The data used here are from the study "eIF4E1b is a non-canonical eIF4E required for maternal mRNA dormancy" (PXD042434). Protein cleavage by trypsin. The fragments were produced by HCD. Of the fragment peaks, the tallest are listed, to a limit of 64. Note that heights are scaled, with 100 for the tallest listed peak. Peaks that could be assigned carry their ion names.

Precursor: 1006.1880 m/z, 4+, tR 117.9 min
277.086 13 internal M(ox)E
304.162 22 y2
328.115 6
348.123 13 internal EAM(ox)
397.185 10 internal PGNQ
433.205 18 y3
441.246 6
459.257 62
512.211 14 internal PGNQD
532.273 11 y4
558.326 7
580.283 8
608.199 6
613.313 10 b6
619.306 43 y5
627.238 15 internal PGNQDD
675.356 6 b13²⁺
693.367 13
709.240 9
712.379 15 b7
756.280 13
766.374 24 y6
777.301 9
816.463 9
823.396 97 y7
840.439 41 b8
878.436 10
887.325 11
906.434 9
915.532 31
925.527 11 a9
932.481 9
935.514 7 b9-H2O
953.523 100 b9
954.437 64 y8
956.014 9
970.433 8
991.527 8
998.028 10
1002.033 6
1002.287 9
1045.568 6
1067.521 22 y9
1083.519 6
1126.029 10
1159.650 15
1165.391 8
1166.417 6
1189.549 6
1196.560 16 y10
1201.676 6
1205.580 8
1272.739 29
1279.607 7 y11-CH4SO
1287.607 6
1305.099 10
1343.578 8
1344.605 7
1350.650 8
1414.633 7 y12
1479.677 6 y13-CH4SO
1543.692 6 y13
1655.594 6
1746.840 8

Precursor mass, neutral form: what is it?
4020.723 Da, from (m/z − 1.00728) × 4.

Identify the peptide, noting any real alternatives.
#1 FLSAGHVQIPGNQDDEMYDETMEAM(ox)EIMGFSVEER 95%

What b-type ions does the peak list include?
b6, b7, b8, b9 and b13.

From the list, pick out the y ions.
y2, y3, y4, y5, y6, y7, y8, y9, y10, y12 and y13.

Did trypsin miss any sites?
None.